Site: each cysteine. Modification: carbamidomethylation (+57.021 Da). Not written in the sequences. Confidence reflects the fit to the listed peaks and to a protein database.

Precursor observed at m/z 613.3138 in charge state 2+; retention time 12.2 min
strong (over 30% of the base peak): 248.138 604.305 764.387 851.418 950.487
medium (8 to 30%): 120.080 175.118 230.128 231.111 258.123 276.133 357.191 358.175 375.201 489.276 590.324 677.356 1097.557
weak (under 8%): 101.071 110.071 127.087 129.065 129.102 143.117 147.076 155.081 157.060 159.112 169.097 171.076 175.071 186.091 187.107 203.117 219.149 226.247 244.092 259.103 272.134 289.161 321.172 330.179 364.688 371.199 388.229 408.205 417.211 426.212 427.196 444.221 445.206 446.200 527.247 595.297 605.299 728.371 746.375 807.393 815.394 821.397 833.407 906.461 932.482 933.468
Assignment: QFVSSSTTVNR
P(correct): 99%
Modified residues: none | Monoisotopic mass: 1224.6099 Da | Intensity explained: 82% | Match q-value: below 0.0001 | Observed mass: 1224.613 Da
Matched peaks:
mz,ion
851.418,y8
950.487,y9
764.387,y7
248.138,a2
604.305,prec-H2O++
258.123,b2-H2O
677.356,y6
276.133,b2
590.324,y5
175.118,y1
358.175,b3-NH3
375.201,b3
120.080,Imm-F
489.276,y4
357.191,b3-H2O
1097.557,y10
833.407,y8-H2O
101.071,a1
330.179,y6-H2O++
187.107,VS internal
289.161,y2
445.206,b4-NH3
272.134,y2-NH3
388.229,y3
932.482,y9-H2O
746.375,y7-H2O
159.112,VS-CO internal
426.212,y8++
444.221,b4-H2O
147.076,SS-CO internal
933.468,y9-NH3
157.060,SS-H2O internal
175.071,SS internal
371.199,y3-NH3
169.097,VS-H2O internal
417.211,y8-H2O++

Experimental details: Enzyme: trypsin. The spectra were recorded on Orbitrap Exploris 480.